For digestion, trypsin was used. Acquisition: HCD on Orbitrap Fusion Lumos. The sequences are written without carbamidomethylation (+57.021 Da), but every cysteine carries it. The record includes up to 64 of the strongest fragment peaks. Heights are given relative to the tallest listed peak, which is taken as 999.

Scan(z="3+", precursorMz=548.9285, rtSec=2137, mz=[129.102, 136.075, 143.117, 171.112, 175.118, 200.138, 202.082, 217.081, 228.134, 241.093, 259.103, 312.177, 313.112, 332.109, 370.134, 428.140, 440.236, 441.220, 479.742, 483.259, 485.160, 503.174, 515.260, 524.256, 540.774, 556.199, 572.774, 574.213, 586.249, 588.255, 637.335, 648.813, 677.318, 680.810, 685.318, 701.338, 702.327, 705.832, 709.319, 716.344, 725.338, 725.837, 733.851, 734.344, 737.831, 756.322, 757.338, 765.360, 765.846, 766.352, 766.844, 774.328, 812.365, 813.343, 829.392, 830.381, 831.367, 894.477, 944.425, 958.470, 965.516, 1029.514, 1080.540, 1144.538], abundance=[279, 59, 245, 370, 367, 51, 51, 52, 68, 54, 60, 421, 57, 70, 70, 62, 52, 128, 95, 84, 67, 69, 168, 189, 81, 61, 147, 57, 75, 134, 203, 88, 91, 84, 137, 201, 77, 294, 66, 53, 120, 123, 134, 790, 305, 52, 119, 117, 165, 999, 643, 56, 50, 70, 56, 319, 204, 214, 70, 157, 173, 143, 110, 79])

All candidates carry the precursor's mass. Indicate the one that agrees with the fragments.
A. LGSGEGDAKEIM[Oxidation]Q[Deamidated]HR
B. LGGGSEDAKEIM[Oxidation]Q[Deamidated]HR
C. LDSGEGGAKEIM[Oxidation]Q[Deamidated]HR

LGGGSEDAKEIM[Oxidation]Q[Deamidated]HR, choice B.

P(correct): 0.99
Interpreted peaks:
143.117 → a2
171.112 → b2
175.118 → y1
200.138 → a3
202.082 → int(GGS)
217.081 → int(SE)
228.134 → b3
259.103 → int(GGGS)
312.177 → y2
332.109 → int(SED)
441.220 → y3
479.742 → y7 2+
483.259 → y8-CH4SO 2+
515.260 → y8 2+
524.256 → y4-CH4SO
540.774 → y9-CH4SO 2+
572.774 → y9 2+
588.255 → y4
648.813 → y11-CH4SO 2+
677.318 → y12-CH4SO 2+
680.810 → y11 2+
701.338 → y5
705.832 → y13-CH4SO 2+
709.319 → y12 2+
737.831 → y13 2+
757.338 → y14-H2O 2+
812.365 → y6-H2O
830.381 → y6
894.477 → y7-CH4SO
944.425 → b10
958.470 → y7
965.516 → y8-CH4SO
1029.514 → y8
1080.540 → y9-CH4SO
1144.538 → y9